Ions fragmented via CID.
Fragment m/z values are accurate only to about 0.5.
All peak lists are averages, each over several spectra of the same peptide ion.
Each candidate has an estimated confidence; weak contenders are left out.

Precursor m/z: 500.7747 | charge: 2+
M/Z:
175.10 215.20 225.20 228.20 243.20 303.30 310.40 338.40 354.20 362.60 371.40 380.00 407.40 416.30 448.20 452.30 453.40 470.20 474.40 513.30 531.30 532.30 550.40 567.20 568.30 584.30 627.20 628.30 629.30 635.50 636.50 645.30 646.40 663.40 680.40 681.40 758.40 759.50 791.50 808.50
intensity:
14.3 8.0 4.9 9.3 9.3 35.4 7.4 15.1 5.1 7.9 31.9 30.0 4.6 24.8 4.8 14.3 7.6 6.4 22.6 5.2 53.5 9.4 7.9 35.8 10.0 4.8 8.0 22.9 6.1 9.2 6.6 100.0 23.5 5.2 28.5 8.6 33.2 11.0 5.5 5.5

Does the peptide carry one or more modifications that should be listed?
No, nothing to report.

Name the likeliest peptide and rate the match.
ELLNDLQR
Conf.: secure

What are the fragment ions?
- 175.10: y1
- 215.20: a2
- 225.20: b2-H2O
- 243.20: b2
- 303.30: y2
- 380.00: y6^2+
- 416.30: y3
- 452.30: b4-H2O
- 470.20: b4
- 513.30: y4-H2O
- 531.30: y4
- 532.30: y4 isotope
- 567.20: b5-H2O
- 628.30: y5-NH3
- 629.30: y5-NH3 isotope
- 645.30: y5
- 646.40: y5 isotope
- 680.40: b6-H2O
- 758.40: y6
- 759.50: y6 isotope
- 808.50: b7-H2O

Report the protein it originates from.
Chromosome partition protein MukB (mukB, P22523), residues 1033 to 1040.

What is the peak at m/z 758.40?
The identity of the m/z 758.40 peak is y6: the last 6 residues (LNDLQR), charge 1+.